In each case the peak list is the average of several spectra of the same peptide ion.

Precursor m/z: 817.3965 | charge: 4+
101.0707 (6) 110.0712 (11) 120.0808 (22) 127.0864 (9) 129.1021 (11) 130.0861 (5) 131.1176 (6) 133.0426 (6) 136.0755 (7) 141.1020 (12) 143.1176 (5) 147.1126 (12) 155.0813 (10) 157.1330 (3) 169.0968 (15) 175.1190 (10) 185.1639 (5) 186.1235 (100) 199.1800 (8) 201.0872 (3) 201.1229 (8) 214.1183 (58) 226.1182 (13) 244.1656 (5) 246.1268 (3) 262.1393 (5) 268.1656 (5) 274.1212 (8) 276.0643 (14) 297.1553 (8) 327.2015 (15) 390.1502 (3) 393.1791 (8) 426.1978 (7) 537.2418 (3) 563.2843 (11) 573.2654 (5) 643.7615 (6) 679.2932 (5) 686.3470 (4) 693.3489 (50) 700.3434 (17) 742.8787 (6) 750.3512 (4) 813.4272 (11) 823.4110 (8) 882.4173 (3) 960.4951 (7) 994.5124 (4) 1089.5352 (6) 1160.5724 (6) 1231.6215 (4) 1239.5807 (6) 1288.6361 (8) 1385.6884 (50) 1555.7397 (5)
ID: NVIC[Carbamidomethyl]DIDGVLM[Oxidation]HDNVAVPGAAEFLHGIMDK [99%]
Modifications: carbamidomethylation on C4 and oxidation on M11
Formula: C141H224N38O45S3
Theoretical neutral mass: 3265.5570 Da
From protein: Ribonucleotide monophosphatase NagD (nagD, P0AF24)
Position in protein: 5-34
Stretches of unproven order: N1-V2, C4-A16, G26-I27
Interpreted peaks: a2+ 186.12, b2+ 214.12, y13+ 1385.69, y13++ 693.35, F immonium 120.08, y6+ 700.34, b3+ 327.20, internal-C[Carbamidomethyl]D 276.06, internal-PGA 226.12, y1+ 147.11, y1-H2O+ 129.10, y5+ 563.28, H immonium 110.07, y7+ 813.43, internal-PG 155.08, internal-PG-CO 127.09, internal-PGAA 297.16, y12+ 1288.64, internal-IC[Carbamidomethyl] 274.12, y3+ 393.18, y8+ 960.50, internal-PGAAE 426.20, y10+ 1160.57, y9+ 1089.54, y14++ 742.88, C(cam) immonium 133.04, y1-NH3+ 130.09, y2+ 262.14, internal-PGAAEF 573.27, internal-AVP 268.17, y11+ 1231.62, internal-AE 201.09, internal-IC[Carbamidomethyl]-CO 246.13

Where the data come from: The sample comes from Escherichia coli. The technique used to fragment the peptides was HCD.